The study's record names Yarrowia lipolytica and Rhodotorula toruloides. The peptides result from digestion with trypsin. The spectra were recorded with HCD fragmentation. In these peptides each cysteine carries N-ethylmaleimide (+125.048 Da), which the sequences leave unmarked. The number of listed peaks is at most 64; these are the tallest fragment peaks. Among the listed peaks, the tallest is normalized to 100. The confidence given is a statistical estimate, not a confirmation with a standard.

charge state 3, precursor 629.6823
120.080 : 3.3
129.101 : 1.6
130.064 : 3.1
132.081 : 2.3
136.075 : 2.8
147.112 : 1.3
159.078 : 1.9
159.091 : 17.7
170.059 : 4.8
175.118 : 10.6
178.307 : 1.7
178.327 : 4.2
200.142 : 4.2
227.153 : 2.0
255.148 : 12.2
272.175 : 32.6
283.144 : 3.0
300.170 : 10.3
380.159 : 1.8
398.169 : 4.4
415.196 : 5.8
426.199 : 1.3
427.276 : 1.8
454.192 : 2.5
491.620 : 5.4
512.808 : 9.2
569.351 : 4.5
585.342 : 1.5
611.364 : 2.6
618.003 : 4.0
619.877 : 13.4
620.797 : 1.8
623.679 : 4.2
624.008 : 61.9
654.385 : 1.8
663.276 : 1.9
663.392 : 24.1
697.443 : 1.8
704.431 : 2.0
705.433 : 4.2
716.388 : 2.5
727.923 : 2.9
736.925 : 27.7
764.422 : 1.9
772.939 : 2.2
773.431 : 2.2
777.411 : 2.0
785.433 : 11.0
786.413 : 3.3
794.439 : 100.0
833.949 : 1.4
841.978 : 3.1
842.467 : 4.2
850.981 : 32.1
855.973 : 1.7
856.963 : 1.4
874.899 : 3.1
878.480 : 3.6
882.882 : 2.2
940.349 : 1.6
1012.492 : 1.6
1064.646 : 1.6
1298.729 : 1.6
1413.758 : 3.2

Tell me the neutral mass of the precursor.
In daltons, 1886.025, from (m/z − 1.00728) × 3.

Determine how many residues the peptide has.
It contains 16 residues.

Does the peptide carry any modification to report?
Nope.

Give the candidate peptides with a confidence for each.
WLDFSTLGNRPLVGRR
Chance of being right: 99%

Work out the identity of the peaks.
m/z 120.080: Imm-F
m/z 159.091: Imm-W
m/z 175.118: y1
m/z 272.175: a2
m/z 300.170: b2
m/z 415.196: b3
m/z 427.276: y7²⁺
m/z 491.620: y13³⁺
m/z 512.808: y9²⁺
m/z 569.351: y10²⁺
m/z 611.364: y11-NH3²⁺
m/z 619.877: y11²⁺
m/z 623.679: parent-H2O³⁺
m/z 624.008: parent-NH3³⁺
m/z 654.385: y12-H2O²⁺
m/z 663.392: y12²⁺
m/z 697.443: y6
m/z 727.923: y13-H2O²⁺
m/z 736.925: y13²⁺
m/z 785.433: y14-H2O²⁺
m/z 794.439: y14²⁺
m/z 841.978: y15-H2O²⁺
m/z 842.467: y15-NH3²⁺
m/z 850.981: y15²⁺
m/z 856.963: b15²⁺